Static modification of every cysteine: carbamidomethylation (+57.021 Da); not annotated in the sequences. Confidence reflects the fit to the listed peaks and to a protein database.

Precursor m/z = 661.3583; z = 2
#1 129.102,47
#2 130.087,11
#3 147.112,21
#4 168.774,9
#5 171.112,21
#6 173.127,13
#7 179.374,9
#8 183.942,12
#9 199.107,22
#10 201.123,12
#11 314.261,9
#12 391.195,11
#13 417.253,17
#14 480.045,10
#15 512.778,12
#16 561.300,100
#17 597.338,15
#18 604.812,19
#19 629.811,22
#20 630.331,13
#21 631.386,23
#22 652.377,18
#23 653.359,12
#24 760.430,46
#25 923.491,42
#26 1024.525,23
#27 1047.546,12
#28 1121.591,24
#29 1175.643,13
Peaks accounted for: 147.112 -> y1 +K; 417.253 -> y3 +NR; 631.386 -> y5 +TI; 760.430 -> y6 +E; 923.491 -> y7 +Y; 512.778 -> y8²⁺ +T; 1121.591 -> y9 +P; 561.300 -> y9²⁺; 604.812 -> y10²⁺ +S; 201.123 -> b2 +LS; 129.102 -> y1-H2O; 130.087 -> y1-NH3; 173.127 -> a2; 171.112 -> int PT-CO; 199.107 -> int PT
First choice: LSPTYETINRK
Est. probability: 99%
PTMs: none
Formula: C58H96N16O19
Calculated mass: 1320.7038 Da
Precursor error: -1.3 ppm
Backbone bonds with an ion: 8 of 10
Source protein: RNase H type-1 domain-containing protein (BATR1942_08835, A0ABM5LY99)
Residues: 183-193
Protein's organism: Bacillus atrophaeus
Observed mass: 1320.702 Da
Stretches of unproven order: T7-I8, N9-R10

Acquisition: This sample is of Bacillus atrophaeus ATCC 9372 origin. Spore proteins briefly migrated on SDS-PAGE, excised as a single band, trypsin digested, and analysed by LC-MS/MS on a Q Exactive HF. Sample details: strain: ATCC 9372; material: spores; extract: SDS-PAGE single band, trypsin digest. The digestion used trypsin. What were the spectra measured on? Q Exactive HF.